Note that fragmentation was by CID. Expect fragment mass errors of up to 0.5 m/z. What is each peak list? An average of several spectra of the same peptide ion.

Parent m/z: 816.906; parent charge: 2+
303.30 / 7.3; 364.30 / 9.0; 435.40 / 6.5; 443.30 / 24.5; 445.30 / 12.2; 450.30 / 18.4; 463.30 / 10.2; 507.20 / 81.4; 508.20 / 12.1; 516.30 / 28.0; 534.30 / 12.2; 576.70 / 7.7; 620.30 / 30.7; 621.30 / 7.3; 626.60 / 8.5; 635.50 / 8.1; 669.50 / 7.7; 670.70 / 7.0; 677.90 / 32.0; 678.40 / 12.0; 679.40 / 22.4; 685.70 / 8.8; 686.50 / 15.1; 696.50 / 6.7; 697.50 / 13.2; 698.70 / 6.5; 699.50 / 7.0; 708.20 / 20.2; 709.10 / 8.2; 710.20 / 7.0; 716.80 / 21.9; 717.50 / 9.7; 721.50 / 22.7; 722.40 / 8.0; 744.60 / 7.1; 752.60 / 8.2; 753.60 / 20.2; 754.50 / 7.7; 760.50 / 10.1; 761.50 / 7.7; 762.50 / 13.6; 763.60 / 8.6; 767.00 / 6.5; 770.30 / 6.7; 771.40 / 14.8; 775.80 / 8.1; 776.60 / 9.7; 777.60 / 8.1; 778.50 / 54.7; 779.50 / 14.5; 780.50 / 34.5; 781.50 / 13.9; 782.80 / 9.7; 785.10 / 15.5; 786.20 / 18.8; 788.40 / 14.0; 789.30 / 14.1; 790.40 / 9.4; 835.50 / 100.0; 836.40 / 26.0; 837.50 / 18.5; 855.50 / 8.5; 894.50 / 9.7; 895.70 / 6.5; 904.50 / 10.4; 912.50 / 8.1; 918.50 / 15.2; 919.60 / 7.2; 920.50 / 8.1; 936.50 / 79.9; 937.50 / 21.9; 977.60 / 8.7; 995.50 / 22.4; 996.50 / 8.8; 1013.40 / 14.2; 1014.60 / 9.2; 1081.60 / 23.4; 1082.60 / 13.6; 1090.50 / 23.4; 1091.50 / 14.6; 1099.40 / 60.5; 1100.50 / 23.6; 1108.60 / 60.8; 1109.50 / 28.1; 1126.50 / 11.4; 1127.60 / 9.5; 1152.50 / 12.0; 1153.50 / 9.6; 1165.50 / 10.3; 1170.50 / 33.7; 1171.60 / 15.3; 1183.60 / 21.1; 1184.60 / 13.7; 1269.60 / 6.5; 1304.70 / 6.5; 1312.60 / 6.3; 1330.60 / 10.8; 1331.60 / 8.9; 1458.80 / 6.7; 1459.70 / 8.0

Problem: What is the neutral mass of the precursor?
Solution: Using (m/z − 1.00728) × 2, the mass is 1631.797 Da.

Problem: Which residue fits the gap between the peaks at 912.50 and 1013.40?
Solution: The observed gap, 100.90, agrees with the residue mass of threonine (T), 101.05.

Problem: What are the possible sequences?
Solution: SIYVAYTGGTIGM[Oxidation]QR
How sure: 0.99

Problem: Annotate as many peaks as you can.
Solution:
  303.30 y2
  364.30 b3
  435.40 a4
  445.30 b4-H2O
  450.30 y3
  463.30 b4
  507.20 y4
  508.20 y4 13C
  516.30 b5-H2O
  534.30 b5
  620.30 y5
  621.30 y5 13C
  635.50 y12 2+
  669.50 a6
  679.40 b6-H2O
  697.50 b6
  716.80 y13 2+
  721.50 y6
  722.40 y6 13C
  778.50 y7
  779.50 y7 13C
  780.50 b7-H2O
  781.50 b7-H2O 13C
  835.50 y8
  836.40 y8 13C
  855.50 b8
  894.50 b9-H2O
  912.50 b9
  936.50 y9
  937.50 y9 13C
  995.50 b10-H2O
  996.50 b10-H2O 13C
  1013.40 b10
  1014.60 b10 13C
  1099.40 y10
  1100.50 y10 13C
  1108.60 b11-H2O
  1109.50 b11-H2O 13C
  1126.50 b11
  1127.60 b11 13C
  1152.50 y11-H2O
  1153.50 y11-H2O 13C
  1165.50 b12-H2O
  1170.50 y11
  1171.60 y11 13C
  1183.60 b12
  1184.60 b12 13C
  1269.60 y12
  1312.60 b13-H2O
  1330.60 b13
  1331.60 b13 13C
  1458.80 b14

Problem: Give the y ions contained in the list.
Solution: y2, y3, y4, y5, y6, y7, y8, y9, y10, y11, y12 and y13.